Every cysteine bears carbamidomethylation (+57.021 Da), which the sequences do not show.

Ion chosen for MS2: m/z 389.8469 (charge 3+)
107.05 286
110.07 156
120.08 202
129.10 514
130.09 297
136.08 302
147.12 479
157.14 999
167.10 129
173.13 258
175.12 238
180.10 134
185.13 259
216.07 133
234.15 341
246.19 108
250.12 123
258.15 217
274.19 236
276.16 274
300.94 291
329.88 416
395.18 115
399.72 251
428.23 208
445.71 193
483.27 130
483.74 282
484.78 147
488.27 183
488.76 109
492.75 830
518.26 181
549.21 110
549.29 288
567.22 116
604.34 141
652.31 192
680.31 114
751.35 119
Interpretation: NYTHFNDEK (99%)
Modifications: none
Chemical formula: C51H70N14O18
Theoretical neutral mass: 1166.4993 Da
Precursor mass error: +16.8 ppm
Cleavages seen: 5 of 8
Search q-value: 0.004
Source protein: ABC transporter ATP-binding protein (BTBSAS_40018, A0A1D2K9G5)
Residues: 99-107
Protein's organism: Brochothrix thermosphacta
Neutral mass: 1166.519 Da
Stretches of unproven order: N1-Y2, F5-D7
Explained peaks: 129.10 [y1-H2O], 147.12 [y1], 136.08 [Y immonium], 130.09 [y1-NH3], 276.16 [y2], 258.15 [y2-H2O], 120.08 [F immonium], 445.71 [y7++], 652.31 [y5], 110.07 [H immonium], 250.12 [a2], 395.18 [y6++]

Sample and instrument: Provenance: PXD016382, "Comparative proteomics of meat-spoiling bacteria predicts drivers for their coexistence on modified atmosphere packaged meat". Sample conditions: material: bacterial cells; medium: meat simulation medium; time: exponential growth phase. The peptides come from proteins digested with trypsin. Spectra were recorded on Q Exactive HF-X using HCD fragmentation.